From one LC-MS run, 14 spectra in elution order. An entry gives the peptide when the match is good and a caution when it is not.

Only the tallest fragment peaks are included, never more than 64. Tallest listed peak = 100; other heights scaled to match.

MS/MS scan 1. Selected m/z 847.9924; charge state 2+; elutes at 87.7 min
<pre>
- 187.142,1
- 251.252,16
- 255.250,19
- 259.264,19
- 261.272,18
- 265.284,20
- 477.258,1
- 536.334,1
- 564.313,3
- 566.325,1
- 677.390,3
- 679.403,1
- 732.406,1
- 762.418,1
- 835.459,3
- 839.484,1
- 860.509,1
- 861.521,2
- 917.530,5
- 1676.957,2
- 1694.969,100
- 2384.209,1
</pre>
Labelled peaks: y6 860.51, y7 +G 917.53, b3 +[+304.2071]-GAM 564.31, b4 +L 677.39, b6 +TG 835.46, precursor 1694.97
Assignment: [+304.2071]-GAMLTGPPGTGK[+304.2071], probability 0.90
Precursor error: +1.2 ppm; Matched intensity: 52%; Bond coverage: 4 of 11

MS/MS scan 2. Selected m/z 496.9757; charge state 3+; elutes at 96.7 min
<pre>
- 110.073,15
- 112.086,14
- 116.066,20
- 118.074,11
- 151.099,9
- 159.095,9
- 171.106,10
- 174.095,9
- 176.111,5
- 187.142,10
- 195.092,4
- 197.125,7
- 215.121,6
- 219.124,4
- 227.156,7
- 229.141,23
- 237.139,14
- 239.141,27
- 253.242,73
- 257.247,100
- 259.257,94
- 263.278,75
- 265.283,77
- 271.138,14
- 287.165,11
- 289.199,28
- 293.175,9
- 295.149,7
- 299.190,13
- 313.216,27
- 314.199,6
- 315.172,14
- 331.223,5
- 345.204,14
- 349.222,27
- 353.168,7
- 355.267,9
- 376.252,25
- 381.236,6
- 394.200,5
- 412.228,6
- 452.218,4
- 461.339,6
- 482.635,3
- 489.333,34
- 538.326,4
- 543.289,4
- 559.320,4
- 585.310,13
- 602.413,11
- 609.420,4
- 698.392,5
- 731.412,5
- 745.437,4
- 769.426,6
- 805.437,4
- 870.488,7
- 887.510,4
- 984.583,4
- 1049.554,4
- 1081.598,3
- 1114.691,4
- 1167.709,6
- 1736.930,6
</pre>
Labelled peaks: y2 +RR 331.22, y8 887.51, b1 +[+304.2071]-A 376.25, b2 +I 489.33, b3 +I 602.41, y2-NH3 314.20, y5-NH3 585.31, y6-NH3 698.39, y7-NH3 769.43, y8-NH3 870.49, a2 461.34, imm(R-NH3) 112.09
Assignment: [+304.2071]-AIITALGVDRR, probability 0.90
Precursor error: -3.7 ppm; Matched intensity: 13%; Bond coverage: 4 of 10

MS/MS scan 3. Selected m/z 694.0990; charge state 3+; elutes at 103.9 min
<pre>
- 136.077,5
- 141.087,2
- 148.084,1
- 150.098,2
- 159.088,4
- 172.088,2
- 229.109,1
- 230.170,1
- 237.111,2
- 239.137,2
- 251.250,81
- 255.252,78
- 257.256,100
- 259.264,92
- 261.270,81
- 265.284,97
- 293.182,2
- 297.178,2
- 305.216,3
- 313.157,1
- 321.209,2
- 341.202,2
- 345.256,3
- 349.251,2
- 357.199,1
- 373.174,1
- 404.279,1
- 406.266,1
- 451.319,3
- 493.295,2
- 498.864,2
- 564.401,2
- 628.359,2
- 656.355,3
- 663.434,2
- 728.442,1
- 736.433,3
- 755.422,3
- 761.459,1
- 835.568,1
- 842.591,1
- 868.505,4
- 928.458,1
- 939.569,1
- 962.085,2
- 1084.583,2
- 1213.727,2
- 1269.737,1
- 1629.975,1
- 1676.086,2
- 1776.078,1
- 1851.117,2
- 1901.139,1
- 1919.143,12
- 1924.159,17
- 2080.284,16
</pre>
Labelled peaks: y1 +K[+304.2071] 451.32, y2 +L 564.40, y3++ +K[+304.2071] 498.86, y6++ +LTD 663.43, b1 +[+304.2071]-T 406.27, b2 +S 493.30, b3 +Y 656.36, b4 +V 755.42, b5 +L 868.51, b7 +TD 1084.58, b9 +K[+304.2071]L 1629.98, a3 628.36, precursor 2080.28, imm(Y) 136.08, intact tag 305.22
Assignment: [+304.2071]-TSYVLTDK[+304.2071]LK[+304.2071], probability 0.90
Precursor error: -0.5 ppm; Matched intensity: 8%; Bond coverage: 8 of 9

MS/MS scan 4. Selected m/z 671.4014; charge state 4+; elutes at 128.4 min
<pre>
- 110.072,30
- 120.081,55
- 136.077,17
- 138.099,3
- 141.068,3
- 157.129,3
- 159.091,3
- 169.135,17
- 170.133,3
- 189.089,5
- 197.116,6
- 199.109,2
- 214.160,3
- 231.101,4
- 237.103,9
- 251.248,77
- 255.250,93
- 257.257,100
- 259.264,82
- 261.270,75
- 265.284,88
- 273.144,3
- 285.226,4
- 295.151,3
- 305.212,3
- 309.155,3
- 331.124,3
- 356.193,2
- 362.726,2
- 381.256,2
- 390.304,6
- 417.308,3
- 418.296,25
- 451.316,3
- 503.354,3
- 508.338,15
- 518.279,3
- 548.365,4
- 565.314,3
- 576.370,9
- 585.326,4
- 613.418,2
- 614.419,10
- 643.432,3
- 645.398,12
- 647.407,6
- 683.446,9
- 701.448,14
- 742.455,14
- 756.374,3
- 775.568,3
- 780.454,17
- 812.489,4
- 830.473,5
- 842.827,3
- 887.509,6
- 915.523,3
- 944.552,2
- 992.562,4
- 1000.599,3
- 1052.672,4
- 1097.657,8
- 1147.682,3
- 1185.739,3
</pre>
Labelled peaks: y1 +K[+304.2071] 451.32, y2 +G 508.34, y3 +H 645.40, y4 +P 742.46, b1 +[+304.2071]-L 418.30, b3 +PV 614.42, b4 +S 701.45, b6 +EG 887.51, b7 +I 1000.60, b8 +F 1147.68, b4-H2O 683.45, b5-H2O 812.49, a1 390.30, imm(H) 110.07, imm(F) 120.08, intact tag 305.21
Assignment: [+304.2071]-LPVSEGIFFVK[+304.2071]DPHGK[+304.2071], probability 0.99
Precursor error: +1.4 ppm; Matched intensity: 23%; Bond coverage: 10 of 15

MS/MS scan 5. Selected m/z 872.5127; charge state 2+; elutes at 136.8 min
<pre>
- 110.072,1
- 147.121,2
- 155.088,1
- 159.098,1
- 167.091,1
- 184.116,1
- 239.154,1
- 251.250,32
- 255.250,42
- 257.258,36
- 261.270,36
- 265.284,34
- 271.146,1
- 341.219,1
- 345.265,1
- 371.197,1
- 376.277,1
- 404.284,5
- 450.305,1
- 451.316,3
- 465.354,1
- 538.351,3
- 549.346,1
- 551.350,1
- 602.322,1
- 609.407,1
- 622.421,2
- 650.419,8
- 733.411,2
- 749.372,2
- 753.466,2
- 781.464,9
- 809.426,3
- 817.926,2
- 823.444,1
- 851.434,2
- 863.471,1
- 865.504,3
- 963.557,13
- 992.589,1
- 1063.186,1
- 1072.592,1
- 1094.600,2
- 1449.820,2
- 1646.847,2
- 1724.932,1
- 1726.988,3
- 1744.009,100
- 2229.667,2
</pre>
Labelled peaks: y1 +K[+304.2071] 451.32, y6 963.56, y7 +M 1094.60, b1 +[+304.2071]-V 404.28, b2 +F 551.35, b3 +V 650.42, b4 +M 781.46, a3 622.42, a4 753.47, precursor 1744.01
Assignment: [+304.2071]-VFVMPNGMLK[+304.2071], probability 0.90
Precursor error: +2.1 ppm; Matched intensity: 38%; Bond coverage: 5 of 9

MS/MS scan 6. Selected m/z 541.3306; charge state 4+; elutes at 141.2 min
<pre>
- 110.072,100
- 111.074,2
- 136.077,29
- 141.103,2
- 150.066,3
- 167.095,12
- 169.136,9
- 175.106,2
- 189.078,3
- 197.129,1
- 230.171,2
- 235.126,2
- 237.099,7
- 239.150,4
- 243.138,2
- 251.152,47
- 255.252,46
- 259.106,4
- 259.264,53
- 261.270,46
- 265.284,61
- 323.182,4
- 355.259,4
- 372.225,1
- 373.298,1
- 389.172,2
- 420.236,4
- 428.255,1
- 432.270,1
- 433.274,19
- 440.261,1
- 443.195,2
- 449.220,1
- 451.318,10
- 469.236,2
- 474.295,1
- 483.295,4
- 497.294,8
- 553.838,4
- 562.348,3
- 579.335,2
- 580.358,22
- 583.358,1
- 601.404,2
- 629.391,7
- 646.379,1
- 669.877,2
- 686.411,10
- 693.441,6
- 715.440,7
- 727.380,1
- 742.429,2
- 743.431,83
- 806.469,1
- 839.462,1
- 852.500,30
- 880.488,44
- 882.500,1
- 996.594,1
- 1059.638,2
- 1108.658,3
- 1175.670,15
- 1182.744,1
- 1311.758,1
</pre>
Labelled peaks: y1 +K[+304.2071] 451.32, y2 +E 580.36, y3 +L 693.44, b2 +[+304.2071]-GA 433.27, b4 +PV 629.39, b5 +G 686.41, b6 +G 743.43, b7 +H 880.49, b8++ +I 497.29, b9++ +L 553.84, y2-H2O 562.35, b10-H2O 1175.67, b11-H2O++ 669.88, a6 715.44, a7 852.50, int PV 197.13, imm(H) 110.07, imm(Y) 136.08, imm(H) 13C 111.07
Assignment: [+304.2071]-GAPVGGHILSYLLEK[+304.2071], probability 0.90
Precursor error: +8.2 ppm; Matched intensity: 53%; Bond coverage: 10 of 14

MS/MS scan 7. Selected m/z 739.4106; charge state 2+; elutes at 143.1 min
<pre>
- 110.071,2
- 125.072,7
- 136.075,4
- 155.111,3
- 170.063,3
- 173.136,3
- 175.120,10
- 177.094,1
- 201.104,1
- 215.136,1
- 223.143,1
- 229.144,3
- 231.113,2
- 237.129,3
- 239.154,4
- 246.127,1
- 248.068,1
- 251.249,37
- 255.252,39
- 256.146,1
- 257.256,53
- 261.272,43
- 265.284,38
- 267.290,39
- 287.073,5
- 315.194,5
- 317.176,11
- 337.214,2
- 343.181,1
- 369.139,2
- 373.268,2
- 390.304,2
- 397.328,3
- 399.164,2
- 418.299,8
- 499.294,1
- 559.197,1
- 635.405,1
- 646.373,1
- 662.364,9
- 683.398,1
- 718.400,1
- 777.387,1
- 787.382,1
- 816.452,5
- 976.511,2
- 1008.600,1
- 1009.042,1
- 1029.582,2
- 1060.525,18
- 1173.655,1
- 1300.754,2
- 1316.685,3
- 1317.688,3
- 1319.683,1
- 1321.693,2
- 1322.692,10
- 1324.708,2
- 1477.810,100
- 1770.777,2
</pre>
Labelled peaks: y1 +R 175.12, y5 662.36, y6 +D 777.39, y8 +PW 1060.53, b1 +[+304.2071]-L 418.30, b4 +PWD 816.45, a1 390.30, precursor 1477.81
Assignment: [+304.2071]-LPWDC[+57.0215]LLTR, probability 0.90
Precursor error: -1.2 ppm; Matched intensity: 30%; Bond coverage: 4 of 8

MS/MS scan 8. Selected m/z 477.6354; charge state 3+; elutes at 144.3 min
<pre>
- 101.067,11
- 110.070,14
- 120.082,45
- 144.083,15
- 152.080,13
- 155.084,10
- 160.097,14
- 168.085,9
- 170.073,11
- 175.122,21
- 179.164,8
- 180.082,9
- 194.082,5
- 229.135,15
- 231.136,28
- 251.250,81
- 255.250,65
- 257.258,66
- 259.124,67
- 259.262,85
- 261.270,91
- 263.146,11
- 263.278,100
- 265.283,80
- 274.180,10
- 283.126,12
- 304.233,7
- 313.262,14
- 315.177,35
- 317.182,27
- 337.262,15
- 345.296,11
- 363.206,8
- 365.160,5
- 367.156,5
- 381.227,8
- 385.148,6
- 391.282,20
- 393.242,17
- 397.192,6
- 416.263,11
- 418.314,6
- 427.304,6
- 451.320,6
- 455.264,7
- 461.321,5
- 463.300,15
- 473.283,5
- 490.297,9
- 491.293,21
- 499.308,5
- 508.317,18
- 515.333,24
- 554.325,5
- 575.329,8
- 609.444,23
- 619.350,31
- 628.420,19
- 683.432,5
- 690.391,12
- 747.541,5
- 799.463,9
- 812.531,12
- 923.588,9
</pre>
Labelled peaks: y1 +R 175.12, y3 +QI 416.26, y4 +V 515.33, y5 +L 628.42, y7 +AL 812.53, b1 +[+304.2071]-W 491.29, b2 +Q 619.35, b3 +A 690.39, a1 463.30
Assignment: [+304.2071]-WQALLVQIR, probability 0.90
Precursor error: +7.9 ppm; Matched intensity: 12%; Bond coverage: 7 of 8

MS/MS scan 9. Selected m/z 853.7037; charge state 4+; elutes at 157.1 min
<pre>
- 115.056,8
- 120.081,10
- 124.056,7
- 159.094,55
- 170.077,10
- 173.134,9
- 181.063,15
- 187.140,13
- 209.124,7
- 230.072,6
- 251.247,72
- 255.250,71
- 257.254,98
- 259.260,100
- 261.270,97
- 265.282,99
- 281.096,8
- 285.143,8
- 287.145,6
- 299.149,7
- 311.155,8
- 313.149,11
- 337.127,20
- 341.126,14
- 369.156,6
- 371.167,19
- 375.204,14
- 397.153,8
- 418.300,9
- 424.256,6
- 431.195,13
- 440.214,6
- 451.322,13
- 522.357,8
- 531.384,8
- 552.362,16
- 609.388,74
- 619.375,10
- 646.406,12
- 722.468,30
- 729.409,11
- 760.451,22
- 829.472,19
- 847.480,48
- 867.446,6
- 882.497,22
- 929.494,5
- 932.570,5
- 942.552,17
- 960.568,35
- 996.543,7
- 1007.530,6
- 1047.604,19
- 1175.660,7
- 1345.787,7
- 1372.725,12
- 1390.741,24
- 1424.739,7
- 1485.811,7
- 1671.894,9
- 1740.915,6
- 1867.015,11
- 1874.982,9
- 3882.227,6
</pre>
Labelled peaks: y1 +K[+304.2071] 451.32, y2 +T 552.36, y3 +G 609.39, y4 +L 722.47, y5 +C[+57.0215] 882.50, y6 +N 996.54, y10 1424.74, b1 +[+304.2071]-I 418.30, b2 +I 531.38, b3 +D 646.41, b4 +N 760.45, b5 +S 847.48, b6 +I 960.57, b7 +S 1047.60, b8 +Q 1175.66, b10 +NT 1390.74, b14 1874.98, b5-H2O 829.47, b6-H2O 942.55, b10-H2O 1372.73, b11-H2O 1485.81, b13-NH3 1671.89, a6 932.57, imm(W) 159.09
Assignment: [+304.2071]-IIDNSISQNTLGQWIADNQNC[+57.0215]LGTK[+304.2071], probability 0.99
Precursor error: +3.1 ppm; Matched intensity: 36%; Bond coverage: 17 of 24; From protein: Mannose-6-phosphate isomerase (Mpi, G3I837); Taxon: Cricetulus griseus

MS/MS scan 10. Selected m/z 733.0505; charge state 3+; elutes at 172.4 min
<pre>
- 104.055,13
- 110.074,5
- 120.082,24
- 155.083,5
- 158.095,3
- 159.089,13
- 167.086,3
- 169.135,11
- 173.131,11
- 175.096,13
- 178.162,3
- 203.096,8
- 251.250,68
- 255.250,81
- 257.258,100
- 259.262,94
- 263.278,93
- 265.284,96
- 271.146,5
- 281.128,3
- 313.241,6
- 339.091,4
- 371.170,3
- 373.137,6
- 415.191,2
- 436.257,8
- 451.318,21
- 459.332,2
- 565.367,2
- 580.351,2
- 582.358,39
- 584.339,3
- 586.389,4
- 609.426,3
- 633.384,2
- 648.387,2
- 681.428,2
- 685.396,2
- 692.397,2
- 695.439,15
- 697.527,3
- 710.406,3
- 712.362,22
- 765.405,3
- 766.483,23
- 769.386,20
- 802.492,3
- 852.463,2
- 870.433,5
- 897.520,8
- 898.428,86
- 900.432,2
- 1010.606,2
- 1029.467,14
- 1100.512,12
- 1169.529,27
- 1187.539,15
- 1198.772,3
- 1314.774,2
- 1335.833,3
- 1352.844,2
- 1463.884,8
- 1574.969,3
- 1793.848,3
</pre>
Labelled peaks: y1 +K[+304.2071] 451.32, y2 +M 582.36, y3 +I 695.44, y4 +A 766.48, y5 +M 897.52, y6 +L 1010.61, b1 +[+304.2071]-M 436.26, b3 +FE 712.36, b4 +G 769.39, b5 +E 898.43, b6 +M 1029.47, b7 +A 1100.51, b8 +S 1187.54, b8-H2O 1169.53, a5 870.43, imm(M) 104.06, imm(F) 120.08
Assignment: [+304.2071]-MFEGEMASLMAIMK[+304.2071], probability 0.99
Precursor error: -0.7 ppm; Matched intensity: 34%; Bond coverage: 12 of 13

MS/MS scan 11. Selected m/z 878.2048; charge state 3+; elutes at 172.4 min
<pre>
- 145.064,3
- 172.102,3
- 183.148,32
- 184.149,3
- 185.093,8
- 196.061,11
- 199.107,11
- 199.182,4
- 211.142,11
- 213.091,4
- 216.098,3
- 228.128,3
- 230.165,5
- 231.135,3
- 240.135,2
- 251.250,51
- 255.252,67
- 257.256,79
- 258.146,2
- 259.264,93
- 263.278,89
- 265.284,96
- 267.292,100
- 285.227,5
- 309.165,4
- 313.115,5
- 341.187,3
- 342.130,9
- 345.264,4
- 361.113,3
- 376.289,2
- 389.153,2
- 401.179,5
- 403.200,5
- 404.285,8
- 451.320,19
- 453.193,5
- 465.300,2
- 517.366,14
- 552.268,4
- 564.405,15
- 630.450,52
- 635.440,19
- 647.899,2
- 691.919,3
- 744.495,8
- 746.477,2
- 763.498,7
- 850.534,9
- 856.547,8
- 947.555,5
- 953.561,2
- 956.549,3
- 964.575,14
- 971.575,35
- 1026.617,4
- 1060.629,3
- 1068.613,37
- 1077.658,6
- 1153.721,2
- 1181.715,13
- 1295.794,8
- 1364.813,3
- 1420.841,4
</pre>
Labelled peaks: y1 +K[+304.2071] 451.32, y2 +I 564.41, y6 956.55, b1 +[+304.2071]-V 404.29, b4 +NIL 744.50, b7 +PNA 1026.62, a1 376.29
Assignment: [+304.2071]-VNILPNALITPLISSSMIK[+304.2071], probability 0.65

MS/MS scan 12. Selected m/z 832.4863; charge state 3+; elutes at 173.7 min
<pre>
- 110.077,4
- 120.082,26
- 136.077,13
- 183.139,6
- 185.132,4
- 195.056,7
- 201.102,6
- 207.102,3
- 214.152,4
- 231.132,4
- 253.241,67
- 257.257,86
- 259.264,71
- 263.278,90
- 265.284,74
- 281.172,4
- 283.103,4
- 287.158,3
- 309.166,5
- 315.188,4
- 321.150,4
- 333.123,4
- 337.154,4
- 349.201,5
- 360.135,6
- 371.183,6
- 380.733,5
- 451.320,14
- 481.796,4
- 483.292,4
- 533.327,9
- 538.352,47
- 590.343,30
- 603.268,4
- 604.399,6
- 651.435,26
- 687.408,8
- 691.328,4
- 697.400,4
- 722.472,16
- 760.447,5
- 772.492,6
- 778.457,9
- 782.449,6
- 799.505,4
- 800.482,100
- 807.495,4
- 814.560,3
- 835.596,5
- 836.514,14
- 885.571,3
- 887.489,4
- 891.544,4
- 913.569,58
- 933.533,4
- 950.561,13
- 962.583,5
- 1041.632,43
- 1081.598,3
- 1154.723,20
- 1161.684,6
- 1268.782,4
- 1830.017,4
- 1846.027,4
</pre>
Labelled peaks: y1 +K[+304.2071] 451.32, y2 +S 538.35, y3 +I 651.44, y4 +A 722.47, y5 +N 836.51, y6 +N 950.56, y7 +M 1081.60, b2 +[+304.2071]-ID 533.33, b3 +G 590.34, b4 +P 687.41, b5 +L 800.48, b6 +L 913.57, b7 +Q 1041.63, b8 +I 1154.72, y6-NH3 933.53, a5 772.49, a6 885.57, int MNN 360.14, imm(F) 120.08
Assignment: [+304.2071]-IDGPLLQILFMNNAISK[+304.2071], probability 0.99
Precursor error: -4.3 ppm; Matched intensity: 43%; Bond coverage: 14 of 16; From protein: Zinc finger CCHC domain-containing protein 8 (Zcchc8, G3H270); Taxon: Cricetulus griseus

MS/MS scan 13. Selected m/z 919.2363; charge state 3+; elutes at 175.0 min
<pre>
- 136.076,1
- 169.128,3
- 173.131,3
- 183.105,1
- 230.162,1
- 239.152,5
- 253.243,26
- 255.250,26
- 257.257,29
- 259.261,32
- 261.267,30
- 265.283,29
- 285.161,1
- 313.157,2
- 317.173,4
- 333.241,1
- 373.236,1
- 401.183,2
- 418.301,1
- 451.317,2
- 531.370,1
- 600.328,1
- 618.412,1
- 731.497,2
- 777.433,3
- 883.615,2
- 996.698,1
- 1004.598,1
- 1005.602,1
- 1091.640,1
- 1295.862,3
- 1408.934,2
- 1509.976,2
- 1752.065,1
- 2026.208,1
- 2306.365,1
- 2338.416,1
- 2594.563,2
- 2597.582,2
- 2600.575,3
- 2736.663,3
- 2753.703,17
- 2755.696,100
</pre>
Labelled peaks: y1 +K[+304.2071] 451.32, y2 +K[+304.2071] 883.62, y3 +L 996.70, y6 +GEI 1295.86, y7 +I 1408.93, y8 +T 1509.98, y16 2338.42, b1 +[+304.2071]-I 418.30, b3 +LS 618.41, b4 +I 731.50, b7 +SAD 1004.60, precursor 2755.70, b7 13C 1005.60
Assignment: [+304.2071]-ILSISADIETIGEILK[+304.2071]K[+304.2071], probability 0.90
Precursor error: -2.1 ppm; Matched intensity: 34%; Bond coverage: 10 of 16; From protein: Heterogeneous nuclear ribonucleoprotein K (Hnrnpk, A0A8C2MJP9); Taxon: Cricetulus griseus

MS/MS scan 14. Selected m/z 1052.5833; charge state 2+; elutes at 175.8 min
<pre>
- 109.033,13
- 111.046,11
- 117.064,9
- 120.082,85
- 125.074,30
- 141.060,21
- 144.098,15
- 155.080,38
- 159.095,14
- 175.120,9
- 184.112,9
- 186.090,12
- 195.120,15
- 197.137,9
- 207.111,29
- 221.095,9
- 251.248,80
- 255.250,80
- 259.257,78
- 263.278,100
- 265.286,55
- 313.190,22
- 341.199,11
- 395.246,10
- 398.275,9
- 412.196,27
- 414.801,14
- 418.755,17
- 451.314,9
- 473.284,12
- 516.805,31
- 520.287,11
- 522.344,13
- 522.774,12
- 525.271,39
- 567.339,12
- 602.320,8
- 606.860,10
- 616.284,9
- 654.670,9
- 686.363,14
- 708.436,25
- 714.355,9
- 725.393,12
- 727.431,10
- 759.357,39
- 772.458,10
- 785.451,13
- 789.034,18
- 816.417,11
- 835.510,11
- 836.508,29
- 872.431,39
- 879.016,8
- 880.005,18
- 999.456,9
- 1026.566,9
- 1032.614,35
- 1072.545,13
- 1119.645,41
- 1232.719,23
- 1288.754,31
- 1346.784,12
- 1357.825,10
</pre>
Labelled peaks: y1 +K[+304.2071] 451.31, y3 +WA 708.44, y4 +Q 836.51, y6 +PV 1032.61, y7 +S 1119.65, y8 +L 1232.72, y12++ 879.02, b6 759.36, b7 +I 872.43, b9 +LS 1072.55, int PWQ 412.20, int PWQILS 725.39, imm(F) 120.08
Assignment: [+42.0106]-AFSPWQILSPVQWAK[+304.2071], probability 0.99
Precursor error: +2.0 ppm; Matched intensity: 26%; Bond coverage: 8 of 14; From protein: Transforming, acidic coiled-coil containing protein 1 (Tacc1, A0A8C2LAP1); Taxon: Cricetulus griseus

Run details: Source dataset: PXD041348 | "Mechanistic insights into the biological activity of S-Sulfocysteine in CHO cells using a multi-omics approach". This one is from Cricetulus griseus. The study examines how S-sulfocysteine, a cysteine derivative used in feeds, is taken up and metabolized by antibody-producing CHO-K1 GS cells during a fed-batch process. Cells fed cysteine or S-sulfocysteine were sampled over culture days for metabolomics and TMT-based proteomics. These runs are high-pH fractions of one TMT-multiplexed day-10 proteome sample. Recorded for this sample: run type: fraction series; strain: CHO-K1 GS; material: cells; extract: tryptic peptides, high pH reversed-phase fraction; fraction: fraction 4. Protease used: trypsin. Instrument used: timsTOF Pro.